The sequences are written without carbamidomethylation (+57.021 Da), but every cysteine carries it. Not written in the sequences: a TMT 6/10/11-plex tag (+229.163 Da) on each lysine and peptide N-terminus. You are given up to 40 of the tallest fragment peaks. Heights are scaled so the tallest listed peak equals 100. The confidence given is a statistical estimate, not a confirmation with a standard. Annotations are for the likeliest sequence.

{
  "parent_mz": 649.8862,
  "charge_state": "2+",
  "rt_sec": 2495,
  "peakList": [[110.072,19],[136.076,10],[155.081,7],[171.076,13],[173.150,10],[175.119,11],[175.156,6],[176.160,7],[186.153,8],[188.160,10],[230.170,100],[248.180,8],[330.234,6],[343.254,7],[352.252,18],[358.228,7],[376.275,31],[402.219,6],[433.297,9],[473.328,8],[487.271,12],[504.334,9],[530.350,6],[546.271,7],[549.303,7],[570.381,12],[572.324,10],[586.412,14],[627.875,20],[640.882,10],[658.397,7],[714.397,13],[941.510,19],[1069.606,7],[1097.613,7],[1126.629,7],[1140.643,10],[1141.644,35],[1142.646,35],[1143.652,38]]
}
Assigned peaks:
- 175.119: y1 +R
- 572.324: y5
- 343.254: b1 +L
- 640.882: precursor-H2O 2+
- 230.170: cleaved tag
Top hit: LGGGRGGPSRR (long shot) / TLTELNK with a sodium ion in place of a proton (+21.982 Da) (unlocalised) (long shot)
Neutral mass: 1297.758 Da

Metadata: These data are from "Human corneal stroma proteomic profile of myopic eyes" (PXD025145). Sample: Homo sapiens. Cross-sectional case-control study comparing the corneal stroma proteome of eyes with low versus high myopia, using lenticules removed during small incision lenticule extraction surgery. Nine eyes per group were pooled into three mixtures per group, labelled with TMT and analysed together in one multiplex split into fractions; key proteins were validated by PRM. Sample details: run type: fraction series; material: corneal stroma tissue (surgical lenticule); clinical group: myopia; tmt channels: low myopia (3 pools) and high myopia (3 pools); fraction: fraction 8. The protease here was trypsin. Mass spectrometer Q Exactive, fragmentation HCD.